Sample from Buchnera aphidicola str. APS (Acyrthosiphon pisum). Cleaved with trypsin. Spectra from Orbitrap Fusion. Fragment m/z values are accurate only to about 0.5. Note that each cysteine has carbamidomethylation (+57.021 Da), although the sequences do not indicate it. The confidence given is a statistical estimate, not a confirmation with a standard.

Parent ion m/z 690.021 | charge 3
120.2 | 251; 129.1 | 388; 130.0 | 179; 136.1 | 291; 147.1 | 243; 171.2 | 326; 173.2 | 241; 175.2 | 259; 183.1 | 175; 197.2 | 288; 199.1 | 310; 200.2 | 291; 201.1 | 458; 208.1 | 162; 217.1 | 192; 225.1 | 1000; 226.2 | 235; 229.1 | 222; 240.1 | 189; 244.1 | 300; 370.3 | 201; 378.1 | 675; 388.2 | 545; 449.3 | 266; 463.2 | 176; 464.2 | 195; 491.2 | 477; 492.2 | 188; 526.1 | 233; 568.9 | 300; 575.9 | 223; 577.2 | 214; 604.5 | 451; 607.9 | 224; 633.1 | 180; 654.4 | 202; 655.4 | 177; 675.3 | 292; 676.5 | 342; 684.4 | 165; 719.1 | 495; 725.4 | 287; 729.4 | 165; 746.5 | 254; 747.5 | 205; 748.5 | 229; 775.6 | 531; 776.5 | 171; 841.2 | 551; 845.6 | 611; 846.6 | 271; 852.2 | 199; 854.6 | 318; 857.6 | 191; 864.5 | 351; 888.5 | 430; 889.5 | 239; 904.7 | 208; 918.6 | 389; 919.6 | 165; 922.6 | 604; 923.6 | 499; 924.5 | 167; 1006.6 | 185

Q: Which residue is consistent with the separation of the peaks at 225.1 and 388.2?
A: Measured gap 163.1 versus residue mass 163.1: a match to tyrosine (Y).

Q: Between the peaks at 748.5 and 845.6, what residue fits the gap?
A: Measured gap 97.1 versus residue mass 97.1: a match to proline (P).

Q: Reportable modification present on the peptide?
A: Nope.

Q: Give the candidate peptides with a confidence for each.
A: {"SHYMIGTAAGPHPYPTIVR": 0.99}

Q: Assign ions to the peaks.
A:
- 175.2: y1
- 748.5: y6
- 845.6: y7
- 568.9: y10^2
- 604.5: y11^2
- 719.1: y14^2
- 775.6: y15^2
- 841.2: y16^2
- 922.6: y17^2
- 225.1: b2
- 388.2: b3
- 197.2: a2
- 370.3: b3-H2O or y3-NH3
- 684.4: precursor-H2O^3
- 136.1: immonium Y
- 846.6: y7 13C

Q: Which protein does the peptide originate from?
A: Tryptophan synthase beta chain (trpB, Q44685), residues 183 to 201.

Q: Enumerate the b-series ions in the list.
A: b2 and b3.

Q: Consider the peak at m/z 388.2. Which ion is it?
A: The peak at m/z 388.2 comes from b3, that is, the first 3 residues (SHY), charge 1+.

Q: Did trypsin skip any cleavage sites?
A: Zero missed sites.